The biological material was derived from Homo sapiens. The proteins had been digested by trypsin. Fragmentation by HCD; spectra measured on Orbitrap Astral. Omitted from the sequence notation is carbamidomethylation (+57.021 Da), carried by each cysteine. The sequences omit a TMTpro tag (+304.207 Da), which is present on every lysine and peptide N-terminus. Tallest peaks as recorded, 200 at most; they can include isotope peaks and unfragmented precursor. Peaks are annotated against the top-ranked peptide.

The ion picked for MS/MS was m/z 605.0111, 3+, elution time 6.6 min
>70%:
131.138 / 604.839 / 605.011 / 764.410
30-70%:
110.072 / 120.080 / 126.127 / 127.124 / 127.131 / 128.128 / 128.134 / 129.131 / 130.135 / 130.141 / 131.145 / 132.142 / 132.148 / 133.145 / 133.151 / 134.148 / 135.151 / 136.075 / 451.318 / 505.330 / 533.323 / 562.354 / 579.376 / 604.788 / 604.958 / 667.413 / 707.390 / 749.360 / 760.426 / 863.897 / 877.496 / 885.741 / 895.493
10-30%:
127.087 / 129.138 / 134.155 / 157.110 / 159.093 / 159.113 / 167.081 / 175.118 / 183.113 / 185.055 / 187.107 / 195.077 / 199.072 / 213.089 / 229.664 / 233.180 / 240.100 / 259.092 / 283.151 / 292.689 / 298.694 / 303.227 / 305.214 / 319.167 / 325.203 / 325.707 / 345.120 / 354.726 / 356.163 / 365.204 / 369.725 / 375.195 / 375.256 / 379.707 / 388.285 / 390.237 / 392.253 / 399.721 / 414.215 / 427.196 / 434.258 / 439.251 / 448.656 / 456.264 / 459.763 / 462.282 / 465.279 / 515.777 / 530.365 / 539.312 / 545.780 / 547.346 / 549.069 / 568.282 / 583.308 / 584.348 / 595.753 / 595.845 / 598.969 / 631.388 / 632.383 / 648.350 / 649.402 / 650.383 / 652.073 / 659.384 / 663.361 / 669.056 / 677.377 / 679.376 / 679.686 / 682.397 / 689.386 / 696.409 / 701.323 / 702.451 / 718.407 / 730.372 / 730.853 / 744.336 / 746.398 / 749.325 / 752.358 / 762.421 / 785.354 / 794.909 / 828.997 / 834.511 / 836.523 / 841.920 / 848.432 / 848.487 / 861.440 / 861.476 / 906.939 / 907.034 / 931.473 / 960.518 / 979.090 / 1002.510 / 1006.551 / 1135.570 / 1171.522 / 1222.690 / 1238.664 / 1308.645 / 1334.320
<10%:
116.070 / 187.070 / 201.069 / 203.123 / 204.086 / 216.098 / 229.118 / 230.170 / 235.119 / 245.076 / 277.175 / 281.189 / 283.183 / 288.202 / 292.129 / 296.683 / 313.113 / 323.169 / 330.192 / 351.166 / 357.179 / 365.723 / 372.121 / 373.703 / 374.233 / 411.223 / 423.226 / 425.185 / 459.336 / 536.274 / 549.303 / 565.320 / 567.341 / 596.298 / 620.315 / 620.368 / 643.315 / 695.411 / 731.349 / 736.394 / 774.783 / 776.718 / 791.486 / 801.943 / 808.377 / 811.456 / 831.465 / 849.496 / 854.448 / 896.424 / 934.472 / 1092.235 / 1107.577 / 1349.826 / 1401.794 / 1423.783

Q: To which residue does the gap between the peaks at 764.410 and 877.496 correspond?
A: The gap comes to 113.086. The residue that fits is leucine or isoleucine (L/I), residue mass 113.084.

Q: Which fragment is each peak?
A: 131.138: reporter; 764.410: b5; 605.011: precursor^3; 132.142: reporter; 128.128: reporter; 127.131: reporter; 130.141: reporter; 129.131: reporter; 130.135: reporter; 877.496: b6; 132.148: reporter; 451.318: y1; 133.151: reporter; 133.145: reporter; 579.376: y2; 707.390: b4; 126.127: reporter; 127.124: reporter; 134.148: reporter; 131.145: reporter; 128.134: reporter; 135.151: reporter; 562.354: y2-17; 505.330: b2; 134.155: reporter; 746.398: b5-18; 129.138: reporter; 689.386: b4-18; 459.763: y5-18^2; 1135.570: b8; 305.214: tag ion; 1006.551: b7; 392.253: b1; 849.496: a6; 1107.577: a8; 357.179: EVQ internal

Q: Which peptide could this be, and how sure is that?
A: SLSDGLEEVQK
Probability: 99%